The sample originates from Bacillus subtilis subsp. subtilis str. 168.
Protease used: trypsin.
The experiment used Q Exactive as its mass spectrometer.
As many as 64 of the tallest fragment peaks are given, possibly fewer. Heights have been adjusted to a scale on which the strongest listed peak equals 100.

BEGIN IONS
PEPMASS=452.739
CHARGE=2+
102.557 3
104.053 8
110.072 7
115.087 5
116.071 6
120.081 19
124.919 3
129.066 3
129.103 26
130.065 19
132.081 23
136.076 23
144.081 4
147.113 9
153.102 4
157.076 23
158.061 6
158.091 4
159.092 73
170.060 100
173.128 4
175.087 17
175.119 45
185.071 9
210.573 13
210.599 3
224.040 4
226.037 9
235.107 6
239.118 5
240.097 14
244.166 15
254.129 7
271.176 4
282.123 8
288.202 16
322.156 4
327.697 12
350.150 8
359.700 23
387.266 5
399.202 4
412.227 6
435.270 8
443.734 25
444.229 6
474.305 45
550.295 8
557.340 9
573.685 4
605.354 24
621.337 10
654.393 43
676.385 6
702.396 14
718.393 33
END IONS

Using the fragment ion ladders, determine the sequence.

A neutral mass of 903.463 Da follows from the precursor at m/z 452.739 with charge 2+.

In the y series, reading runs from the C-terminus and begins at water plus a proton (19.018):
y1 175.119: +156.101 = R
y2 288.202: +113.083 = L/I
y3 387.266: +99.064 = V
y4 474.305: +87.039 = S
y5 621.337: +147.032 = M(+15.99)
y6 718.393: +97.056 = P
Remainder from the last y ion to MH+: 186.08 = W

Matched peptide: WPM[Oxidation]SVLR. Calculated mass: 903.464 Da. Caveat: nothing in these steps tells L from I.

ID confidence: 99%
Fragment ions:
Imm-M 104.053
y1-NH3 158.091
Imm-W 159.092
y1 175.119
y2-NH3 271.176
y2 288.202
y6 2+ 359.700
y3 387.266
precursor-H2O 2+ 443.734
precursor-NH3 2+ 444.229
y4 474.305
y5-CH4SO 557.340
y5 621.337
y6-CH4SO 654.393
y6 718.393